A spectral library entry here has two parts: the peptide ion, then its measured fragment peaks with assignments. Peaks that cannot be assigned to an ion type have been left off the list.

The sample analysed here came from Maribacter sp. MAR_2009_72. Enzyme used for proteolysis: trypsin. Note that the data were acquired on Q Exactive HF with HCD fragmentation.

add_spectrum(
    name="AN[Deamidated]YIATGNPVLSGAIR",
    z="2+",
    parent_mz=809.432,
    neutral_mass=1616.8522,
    mz_array=np.array([136.076, 157.133, 175.119, 185.128, 185.165, 187.072, 197.129, 201.123, 212.103, 213.160, 251.103, 279.097, 322.140, 350.135, 392.181, 406.755, 416.261, 435.224, 463.218, 503.295, 616.376, 715.444, 812.498, 926.542, 983.564, 1066.602, 1084.608, 1155.647, 1268.732]),
    intensity_array=np.array([48, 6, 15, 11, 6, 7, 5, 7, 4, 4, 21, 10, 30, 28, 11, 4, 7, 30, 13, 18, 14, 5, 85, 19, 62, 4, 70, 100, 23]),
    assignment=["imm. Y", "IA-28 internal", "y1", "IA internal", "VL-28 internal", "b2", "PV internal", "LS internal", "NP internal", "VL internal", "N[Deamidated]Y-28 internal", "N[Deamidated]Y internal", "a3", "b3", "N[Deamidated]YI internal", "y8^2", "y4", "a4", "b4", "y5", "y6", "y7", "y8", "y9", "y10", "y11-18", "y11", "y12", "y13"]
)
Assignment confidence: almost certain, 98%

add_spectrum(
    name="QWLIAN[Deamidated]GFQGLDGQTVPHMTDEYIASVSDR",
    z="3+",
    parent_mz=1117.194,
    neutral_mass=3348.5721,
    mz_array=np.array([235.119, 287.151, 297.133, 298.119, 315.143, 377.179, 410.218, 411.204, 428.230, 476.250, 523.308, 524.292, 563.278, 616.308, 634.316, 709.365, 747.394, 762.342, 810.872, 910.459, 1003.467, 1039.505, 1111.532, 1146.029, 1154.528, 1255.585, 1312.109, 1369.633, 1386.622, 1405.149, 1461.693, 1518.228, 1523.688, 1620.735, 1719.810, 2005.948]),
    intensity_array=np.array([5, 22, 9, 6, 27, 8, 14, 27, 39, 6, 8, 10, 7, 6, 13, 8, 5, 6, 19, 7, 12, 15, 15, 8, 8, 16, 16, 18, 15, 19, 8, 6, 6, 100, 12, 10]),
    assignment=["PH internal", "a2", "b2-18", "b2-17", "b2", "y3", "b3-18", "b3-17", "b3", "y4", "b4-18", "b4-17", "y5", "y6-18", "y6", "b6-18", "y7", "y13^2", "y14^2", "y8", "y18^2", "y9", "precursor-17^3", "y21^2", "y10", "y11", "y24^2", "y25^2", "y12", "y26^2", "y27^2", "y28^2", "y13", "y14", "y15", "y18"]
)
Assignment confidence: almost certain, 98%

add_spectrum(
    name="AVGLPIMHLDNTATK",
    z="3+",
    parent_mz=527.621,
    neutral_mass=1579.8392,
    mz_array=np.array([110.072, 129.102, 130.086, 143.118, 147.113, 171.113, 228.134, 248.162, 268.166, 381.252, 450.234, 515.753, 534.285, 620.822, 649.319, 705.875, 762.403, 899.454, 1012.487, 1030.502]),
    intensity_array=np.array([19, 100, 24, 64, 40, 23, 15, 8, 6, 5, 6, 7, 7, 45, 7, 11, 11, 17, 5, 20]),
    assignment=["imm. H", "y1-18", "y1-17", "a2", "y1", "b2", "b3", "y2", "GLP internal", "GLPI internal", "y8^2", "y9^2", "y5", "y11^2", "y6", "y13^2", "y7", "y8", "y9-18", "y9"]
)
Assignment confidence: almost certain, 99%